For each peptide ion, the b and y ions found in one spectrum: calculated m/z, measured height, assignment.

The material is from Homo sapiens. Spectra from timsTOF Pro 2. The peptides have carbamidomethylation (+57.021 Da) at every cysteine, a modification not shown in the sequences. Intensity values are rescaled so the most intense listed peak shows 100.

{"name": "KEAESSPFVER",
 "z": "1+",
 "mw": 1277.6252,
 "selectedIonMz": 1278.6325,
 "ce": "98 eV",
 "mz": [304.162, 329.182, 403.230, 458.225, 545.257, 550.298, 632.289, 647.351, 729.341, 734.383, 821.415, 876.410, 950.458, 975.478, 1021.495, 1104.521, 1150.537],
 "intensity": [59, 41, 35, 30, 55, 61, 87, 100, 26, 61, 43, 54, 41, 33, 39, 35, 30],
 "label": ["y2", "b3", "y3", "b4", "b5", "y4", "b6", "y5", "b7", "y6", "y7", "b8", "y8", "b9", "y9", "b10", "y10"]}

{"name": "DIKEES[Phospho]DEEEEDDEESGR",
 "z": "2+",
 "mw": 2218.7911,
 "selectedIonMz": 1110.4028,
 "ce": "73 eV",
 "mz": [229.118, 319.172, 357.213, 448.215, 486.256, 577.258, 615.298, 692.285, 807.312, 897.324, 936.354, 1026.366, 1065.397, 1155.409, 1194.439, 1323.482, 1413.494, 1438.509, 1605.507, 1643.548, 1734.550, 1901.633],
 "intensity": [48, 40, 44, 43, 50, 84, 92, 100, 44, 40, 39, 44, 37, 19, 26, 33, 20, 26, 35, 19, 30, 31],
 "label": ["b2", "y3", "b3", "y4", "b4", "y5", "b5", "y6", "y7", "b7", "y8", "b8", "y9", "b9", "y10", "y11", "b11", "y12", "y13", "b13", "y14", "b15"]}

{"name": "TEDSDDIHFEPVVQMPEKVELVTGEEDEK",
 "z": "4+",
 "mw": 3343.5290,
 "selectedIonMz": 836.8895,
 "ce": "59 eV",
 "mz": [231.098, 346.124, 433.157, 520.225, 624.304, 643.762, 649.268, 706.289, 807.337, 906.405, 980.483, 1019.489, 1060.422, 1078.543, 1143.064, 1148.532, 1247.600, 1385.586, 1612.713],
 "intensity": [70, 41, 66, 58, 39, 76, 52, 46, 64, 54, 65, 23, 66, 100, 86, 24, 52, 51, 34],
 "label": ["b2", "b3", "b4", "y4", "y11^2+", "b11^2+", "y5", "y6", "y7", "y8", "y17^2+", "y9", "b9", "y19^2+", "y20^2+", "y10", "y11", "b12", "b14"]}

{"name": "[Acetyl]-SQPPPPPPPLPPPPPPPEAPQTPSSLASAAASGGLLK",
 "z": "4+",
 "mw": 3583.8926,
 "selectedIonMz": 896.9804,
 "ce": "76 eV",
 "mz": [355.161, 430.302, 452.214, 487.324, 574.356, 645.393, 665.372, 716.430, 787.467, 874.499, 945.536, 1058.620, 1074.071, 1122.597, 1145.652, 1232.684, 1329.737, 1430.785, 1655.896],
 "intensity": [63, 81, 13, 89, 49, 100, 24, 60, 47, 26, 64, 19, 9, 38, 74, 15, 39, 20, 25],
 "label": ["b3", "y4", "b4", "y5", "y6", "y7", "y15^2+", "y8", "y9", "y10", "y11", "y12", "y23^2+", "y24^2+", "y13", "y14", "y15", "y16", "y18"]}

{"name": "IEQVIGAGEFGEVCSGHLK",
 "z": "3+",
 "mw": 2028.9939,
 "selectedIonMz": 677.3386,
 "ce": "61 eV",
 "mz": [243.134, 260.197, 371.193, 397.256, 454.277, 470.261, 583.345, 701.340, 800.408, 929.451, 986.472, 1133.541],
 "intensity": [91, 100, 66, 54, 46, 44, 47, 49, 80, 31, 61, 77],
 "label": ["b2", "y2", "b3", "y3", "y4", "b4", "b5", "y6", "y7", "y8", "y9", "y10"]}

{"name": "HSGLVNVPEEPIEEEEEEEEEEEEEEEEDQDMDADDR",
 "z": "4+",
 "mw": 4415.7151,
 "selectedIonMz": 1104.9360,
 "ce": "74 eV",
 "mz": [175.119, 225.098, 282.120, 290.146, 395.204, 402.722, 405.173, 476.210, 483.185, 494.272, 531.764, 580.291, 591.237, 608.315, 636.833, 701.354, 707.383, 722.277, 734.262, 798.784, 804.436, 830.397, 837.304, 933.479, 965.363, 1062.521, 1080.390, 1209.432, 1272.658, 1338.475, 1346.567, 1401.701, 1411.088, 1443.997, 1467.518, 1530.743, 1596.560, 1659.786, 1725.603, 1788.829, 1854.645, 1855.677],
 "intensity": [19, 21, 17, 43, 38, 24, 26, 36, 19, 19, 41, 14, 23, 45, 12, 19, 100, 26, 26, 15, 11, 13, 27, 18, 18, 19, 22, 26, 7, 16, 19, 18, 12, 14, 6, 3, 8, 2, 15, 14, 3, 10],
 "label": ["y1", "b2", "b3", "y2", "b4", "b8^2+", "y3", "y4", "y8^2+", "b5", "b10^2+", "b11^2+", "y5", "b6", "b12^2+", "b13^2+", "b7", "y6", "y12^2+", "y13^2+", "b8", "b15^2+", "y7", "b9", "y8", "b10", "y9", "y10", "b12", "y11", "b23^2+", "b13", "b24^2+", "y23^2+", "y12", "b14", "y13", "b15", "y14", "b16", "y15", "y30^2+"]}

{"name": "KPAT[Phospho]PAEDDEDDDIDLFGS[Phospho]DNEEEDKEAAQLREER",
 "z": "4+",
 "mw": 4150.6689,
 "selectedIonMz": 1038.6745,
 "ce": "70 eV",
 "mz": [226.155, 297.192, 304.162, 351.698, 433.204, 445.686, 451.246, 478.206, 486.765, 503.200, 551.286, 567.721, 575.259, 589.305, 615.333, 625.235, 646.296, 672.847, 682.748, 702.389, 737.368, 740.262, 775.339, 796.804, 801.890, 830.448, 854.317, 866.411, 890.366, 901.485, 910.859, 923.432, 972.522, 980.946, 984.393, 1005.392, 1012.904, 1064.445, 1092.956, 1101.565, 1134.435, 1166.490, 1223.032, 1229.660, 1249.462, 1275.459, 1280.545, 1344.687, 1364.489, 1394.601, 1452.114, 1479.516, 1509.628, 1574.149, 1592.600, 1689.176, 1707.627, 1820.711, 1967.779],
 "intensity": [39, 48, 43, 20, 36, 18, 27, 24, 43, 21, 29, 17, 14, 11, 100, 38, 31, 36, 15, 25, 52, 44, 33, 20, 28, 15, 60, 25, 18, 16, 25, 41, 37, 17, 27, 21, 12, 15, 32, 18, 6, 26, 25, 7, 6, 8, 6, 13, 8, 11, 10, 27, 3, 16, 5, 5, 10, 19, 6],
 "label": ["b2", "b3", "y2", "y5^2+", "y3", "b8^2+", "y7^2+", "b4", "y8^2+", "b9^2+", "y9^2+", "b10^2+", "b5", "y4", "y10^2+", "b11^2+", "b6", "y11^2+", "b12^2+", "y5", "y12^2+", "b13^2+", "b7", "b14^2+", "y13^2+", "y6", "b15^2+", "y14^2+", "b8", "y7", "b16^2+", "y15^2+", "y8", "y16^2+", "b17^2+", "b9", "b18^2+", "y17^2+", "y18^2+", "y9", "b10", "y19^2+", "y20^2+", "y10", "b11", "b22^2+", "y21^2+", "y11", "b12", "y23^2+", "y24^2+", "b13", "y25^2+", "y26^2+", "b14", "y28^2+", "b15", "b16", "b17"]}

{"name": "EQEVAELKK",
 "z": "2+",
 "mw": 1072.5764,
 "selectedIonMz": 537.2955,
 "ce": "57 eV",
 "mz": [258.108, 275.208, 387.151, 388.292, 486.219, 517.334, 588.372, 687.440, 816.483],
 "intensity": [18, 56, 24, 93, 15, 10, 100, 36, 32],
 "label": ["b2", "y2", "b3", "y3", "b4", "y4", "y5", "y6", "y7"]}

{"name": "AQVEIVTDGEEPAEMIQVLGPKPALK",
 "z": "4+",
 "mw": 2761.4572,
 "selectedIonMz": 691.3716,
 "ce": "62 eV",
 "mz": [200.103, 299.171, 428.214, 428.287, 541.298, 647.899, 653.434, 710.456, 712.421, 747.939, 823.540, 913.463, 922.608, 1050.667, 1163.751, 1294.792],
 "intensity": [92, 100, 69, 81, 52, 87, 43, 31, 71, 91, 97, 56, 15, 62, 55, 10],
 "label": ["b2", "b3", "b4", "y4", "b5", "y12^2+", "y6", "y7", "y13^2+", "y14^2+", "y8", "b9", "y9", "y10", "y11", "y12"]}

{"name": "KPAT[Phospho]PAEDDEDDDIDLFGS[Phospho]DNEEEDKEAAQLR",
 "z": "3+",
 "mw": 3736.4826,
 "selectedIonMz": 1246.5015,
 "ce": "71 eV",
 "mz": [226.155, 288.203, 297.192, 416.262, 465.754, 478.206, 487.299, 503.200, 558.336, 594.796, 625.235, 646.296, 659.318, 682.748, 687.378, 716.339, 740.262, 773.853, 775.339, 796.804, 815.473, 854.317, 885.863, 890.366, 910.859, 930.500, 959.397, 1005.392, 1015.939, 1059.543, 1073.452, 1134.435, 1187.508, 1188.585, 1245.021, 1249.462, 1275.459, 1317.628, 1364.489, 1367.056, 1424.569, 1431.671, 1479.516, 1546.698, 1582.123, 1590.584, 1592.600, 1630.649, 1661.621, 1707.627, 1713.696, 1721.156, 1756.675, 1770.718, 1820.711],
 "intensity": [43, 30, 16, 21, 25, 14, 43, 26, 100, 13, 17, 22, 26, 46, 90, 19, 26, 32, 26, 24, 43, 27, 21, 16, 20, 38, 21, 20, 22, 39, 8, 6, 25, 28, 10, 7, 6, 22, 9, 11, 12, 16, 17, 6, 22, 16, 10, 10, 11, 14, 7, 10, 27, 3, 11],
 "label": ["b2", "y2", "b3", "y3", "y8^2+", "b4", "y4", "b9^2+", "y5", "y10^2+", "b11^2+", "b6", "y11^2+", "b12^2+", "y6", "y12^2+", "b13^2+", "y13^2+", "b7", "b14^2+", "y7", "b15^2+", "y15^2+", "b8", "b16^2+", "y8", "y16^2+", "b9", "y17^2+", "y9", "y18^2+", "b10", "y20^2+", "y10", "y21^2+", "b11", "b22^2+", "y11", "b12", "y23^2+", "y24^2+", "y12", "b13", "y13", "y27^2+", "b27^2+", "b14", "y28^2+", "b29^2+", "b15", "y14", "y29^2+", "y30^2+", "y15", "b16"]}

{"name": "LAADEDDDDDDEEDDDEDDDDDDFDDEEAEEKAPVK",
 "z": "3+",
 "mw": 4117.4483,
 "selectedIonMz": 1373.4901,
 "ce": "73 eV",
 "mz": [246.181, 256.166, 343.234, 371.193, 414.271, 500.235, 500.769, 542.366, 565.290, 615.262, 622.804, 671.409, 680.317, 730.289, 753.852, 800.451, 811.365, 845.316, 868.878, 871.488, 960.343, 983.905, 1000.531, 1075.370, 1098.932, 1129.573, 1190.397, 1244.600, 1359.627, 1465.037, 1506.696, 1637.577, 1736.750, 1810.118, 1932.152],
 "intensity": [25, 10, 79, 76, 73, 55, 79, 100, 92, 50, 80, 56, 79, 10, 70, 41, 33, 59, 69, 39, 41, 88, 44, 26, 23, 43, 20, 10, 58, 62, 49, 53, 21, 58, 56],
 "label": ["y2", "b3", "y3", "b4", "y4", "b5", "y9^2+", "y5", "y10^2+", "b6", "y11^2+", "y6", "y12^2+", "b7", "y13^2+", "y7", "y14^2+", "b8", "y15^2+", "y8", "b9", "y17^2+", "y9", "b10", "y19^2+", "y10", "b11", "y11", "y12", "y25^2+", "y13", "y28^2+", "y15", "y31^2+", "y33^2+"]}

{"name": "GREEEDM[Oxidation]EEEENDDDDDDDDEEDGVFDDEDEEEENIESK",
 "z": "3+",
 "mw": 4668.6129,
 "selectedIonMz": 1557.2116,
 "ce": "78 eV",
 "mz": [363.187, 472.215, 476.271, 716.285, 719.357, 848.400, 863.320, 864.342, 977.442, 992.363, 1106.485, 1221.512, 1301.483, 1493.533, 1580.608, 1723.587, 1727.677, 1883.766, 1998.793],
 "intensity": [71, 44, 48, 13, 70, 66, 62, 13, 49, 55, 22, 26, 100, 57, 98, 26, 49, 50, 21],
 "label": ["y3", "b4", "y4", "b6", "y6", "y7", "b7", "y14^2+", "y8", "b8", "y9", "y10", "y22^2+", "b12", "y13", "b14", "y14", "y16", "y17"]}